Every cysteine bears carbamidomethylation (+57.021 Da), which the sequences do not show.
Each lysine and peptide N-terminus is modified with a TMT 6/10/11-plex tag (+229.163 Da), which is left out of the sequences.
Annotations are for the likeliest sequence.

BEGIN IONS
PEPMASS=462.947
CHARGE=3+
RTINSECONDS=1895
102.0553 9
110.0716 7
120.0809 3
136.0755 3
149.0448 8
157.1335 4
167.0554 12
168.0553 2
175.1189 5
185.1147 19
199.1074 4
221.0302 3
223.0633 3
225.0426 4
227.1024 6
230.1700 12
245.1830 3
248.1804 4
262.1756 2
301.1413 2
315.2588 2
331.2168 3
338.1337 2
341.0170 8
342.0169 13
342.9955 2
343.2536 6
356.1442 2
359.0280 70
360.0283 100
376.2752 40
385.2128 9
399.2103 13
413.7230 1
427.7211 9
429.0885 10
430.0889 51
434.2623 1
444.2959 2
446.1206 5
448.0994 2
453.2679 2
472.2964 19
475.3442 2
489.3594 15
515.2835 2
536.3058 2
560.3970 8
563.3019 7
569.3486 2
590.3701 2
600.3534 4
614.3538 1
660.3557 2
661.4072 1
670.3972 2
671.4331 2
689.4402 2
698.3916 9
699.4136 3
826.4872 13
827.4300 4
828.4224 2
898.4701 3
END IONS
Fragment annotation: 376.28 y1 +K; 489.36 y2 +I; 245.18 y2++; 560.40 y3 +A; 689.44 y4 +E; 343.25 b1 +I; 472.30 b2 +E; 569.35 b3 +P; 698.39 b4 +E; 827.43 b5 +E; 898.47 b6 +A; 671.43 y4-H2O; 315.26 a1; 670.40 a4; 338.13 int(EPE-H2O); 356.14 int(EPE); 102.06 Imm-E; 230.17 intact tag
Match: IEPEEAIK
How sure: confident, 99%
Modified residues: only the fixed ones | Share of listed intensity explained: 25% | Bond coverage: 7 of 7 | From protein: Spore protein YkvP/CgeB glycosyl transferase-like domain-containing protein (DQK91_06600, A0A6P1ZIG8) | Location: 232-239 | Taxon: Oceanidesulfovibrio marinus | Neutral mass: 1385.819 Da | Order not fixed by the main ion series: none

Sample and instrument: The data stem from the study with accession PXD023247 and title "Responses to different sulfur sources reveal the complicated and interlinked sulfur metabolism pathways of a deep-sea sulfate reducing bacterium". The sample is from Oceanidesulfovibrio marinus. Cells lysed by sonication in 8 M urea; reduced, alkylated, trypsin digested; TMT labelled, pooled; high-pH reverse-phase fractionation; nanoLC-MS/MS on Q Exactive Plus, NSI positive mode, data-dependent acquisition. Sample details: run type: fraction series; strain: CS1; material: cells. The enzyme used for digestion was trypsin. Acquired on Q Exactive Plus with HCD.